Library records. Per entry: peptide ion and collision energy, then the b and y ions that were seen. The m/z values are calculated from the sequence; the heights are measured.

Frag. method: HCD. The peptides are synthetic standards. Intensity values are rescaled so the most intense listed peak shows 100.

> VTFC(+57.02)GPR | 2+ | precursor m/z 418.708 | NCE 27
175.119=3 [y1]
201.123=26 [b2]
245.116=1 [y4^2]
272.172=2 [y2]
318.650=13 [y5^2]
329.193=21 [y3]
348.192=1 [b3]
369.174=4 [y6^2]
489.224=39 [y4]
636.292=100 [y5]
737.340=59 [y6]

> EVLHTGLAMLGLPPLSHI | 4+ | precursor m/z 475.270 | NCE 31
132.102=5 [y1]
229.118=3 [b2]
269.161=3 [y2]
283.668=23 [y5^2]
332.195=100 [y6^2]
356.193=6 [y3]
411.229=4 [b8^2]
476.750=2 [b9^2]
479.261=5 [b4]
533.292=4 [b10^2]
566.330=45 [y5]
580.309=2 [b5]
637.330=2 [b6]
663.382=33 [y6]
750.414=7 [b7]
821.452=39 [b8]
952.492=34 [b9]
1122.598=22 [b11]

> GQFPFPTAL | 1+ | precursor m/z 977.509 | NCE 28
186.087=11 [b2]
203.139=2 [y2]
304.187=2 [y3]
333.156=12 [b3]
401.239=100 [y4]
430.208=9 [b4]
548.308=7 [y5]
577.277=9 [b5]
645.361=64 [y6]
674.330=2 [b6]
775.377=5 [b7]
792.429=22 [y7]
846.414=8 [b8]

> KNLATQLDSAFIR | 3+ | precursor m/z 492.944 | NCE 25
175.119=8 [y1]
218.139=3 [y3^2]
243.145=1 [b2]
253.658=2 [y4^2]
264.661=4 [b5^2]
288.203=11 [y2]
297.174=9 [y5^2]
328.690=13 [b6^2]
354.687=5 [y6^2]
356.229=9 [b3]
385.232=10 [b7^2]
411.229=8 [y7^2]
427.266=24 [b4]
435.271=56 [y3]
442.745=10 [b8^2]
475.259=6 [y8^2]
486.261=11 [b9^2]
506.309=34 [y4]
521.780=2 [b10^2]
525.783=2 [y9^2]
528.314=20 [b5]
561.301=1 [y10^2]
593.341=78 [y5]
656.373=87 [b6]
708.367=100 [y6]
769.457=10 [b7]
821.452=32 [y7]
884.484=8 [b8]
971.516=2 [b9]
1042.553=2 [b10]

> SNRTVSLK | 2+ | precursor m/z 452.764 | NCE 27
147.113=79 [y1]
202.082=2 [b2]
260.197=20 [y2]
323.169=6 [b6^2]
347.229=17 [y3]
352.227=1 [y6^2]
358.183=4 [b3]
409.248=2 [y7^2]
446.297=3 [y4]
459.231=5 [b4]
547.345=4 [y5]
558.299=21 [b5]
645.331=67 [b6]
703.446=1 [y6]
758.416=100 [b7]

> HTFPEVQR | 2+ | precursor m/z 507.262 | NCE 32
175.119=14 [y1]
239.114=63 [b2]
303.178=1 [y2]
314.674=8 [y5^2]
386.182=5 [b3]
402.246=16 [y3]
531.289=3 [y4]
612.278=3 [b5]
628.341=80 [y5]
711.346=1 [b6]
775.410=100 [y6]
876.457=79 [y7]

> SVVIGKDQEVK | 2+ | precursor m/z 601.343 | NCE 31
147.113=26 [y1]
187.108=80 [b2]
246.181=24 [y2]
286.176=62 [b3]
399.260=5 [b4]
402.217=6 [y7^2]
458.759=25 [y8^2]
503.282=11 [y4]
508.293=72 [y9^2]
618.309=9 [y5]
746.404=11 [y6]
803.426=100 [y7]
916.510=57 [y8]
956.505=14 [b9]
1015.578=32 [y9]

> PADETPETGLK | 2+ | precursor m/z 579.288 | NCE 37
147.113=40 [y1]
169.097=65 [b2]
260.197=9 [y2]
284.124=58 [b3]
317.218=28 [y3]
413.167=23 [b4]
418.266=57 [y4]
514.214=14 [b5]
547.309=6 [y5]
644.361=100 [y6]
745.409=32 [y7]
874.452=26 [y8]
989.479=47 [y9]
1060.516=59 [y10]